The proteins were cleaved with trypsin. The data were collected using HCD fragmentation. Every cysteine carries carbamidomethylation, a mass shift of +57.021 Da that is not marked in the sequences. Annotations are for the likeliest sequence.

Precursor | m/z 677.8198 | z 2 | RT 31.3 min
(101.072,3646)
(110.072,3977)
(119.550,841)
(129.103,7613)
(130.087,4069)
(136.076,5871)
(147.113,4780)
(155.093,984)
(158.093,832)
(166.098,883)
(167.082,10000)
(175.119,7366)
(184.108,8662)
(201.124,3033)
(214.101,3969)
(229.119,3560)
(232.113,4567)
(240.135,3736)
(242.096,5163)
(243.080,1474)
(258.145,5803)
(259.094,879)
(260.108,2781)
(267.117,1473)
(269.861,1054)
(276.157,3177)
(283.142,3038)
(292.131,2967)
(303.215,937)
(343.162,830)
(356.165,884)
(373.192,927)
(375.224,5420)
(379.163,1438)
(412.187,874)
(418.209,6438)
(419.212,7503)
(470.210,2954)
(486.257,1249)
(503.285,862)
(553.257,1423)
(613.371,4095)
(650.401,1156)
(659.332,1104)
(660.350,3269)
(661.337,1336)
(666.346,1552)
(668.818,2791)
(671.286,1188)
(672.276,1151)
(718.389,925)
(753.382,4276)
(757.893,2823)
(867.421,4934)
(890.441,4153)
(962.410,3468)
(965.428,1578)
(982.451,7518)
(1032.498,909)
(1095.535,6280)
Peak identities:
y1 147.113
y2 276.157
y3 375.224
y4 503.285
y5 666.346
y6 753.382
y7 867.421
y8 982.451
y9 1095.535
b2 260.108
b3 373.192
y1-H2O 129.103
y1-NH3 130.087
y2-H2O 258.145
y4-NH3 486.257
y8-NH3 965.428
b2-H2O 242.096
b2-NH3 243.080
b3-NH3 356.165
b4-H2O 470.210
b6-H2O 671.286
b6-NH3 672.276
b8-H2O 962.410
a1 101.072
a2 232.113
prec-H2O++ 668.818
int ID-CO 201.124
int ID 229.119
int YQ 292.131
int IDN 343.162
int SYQ 379.163
immonium Y 136.076
Ranking: {"QMIDNSYQVEK": "secure, 99%"}
Elemental formula: C57H91N15O21S
Theoretical neutral mass: 1353.6235 Da
Precursor error: +1.2 ppm
Bond coverage: 9 of 10
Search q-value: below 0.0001
Organism: Homo sapiens
Observed mass: 1353.625 Da
Order not fixed by the main ion series: Q1-M2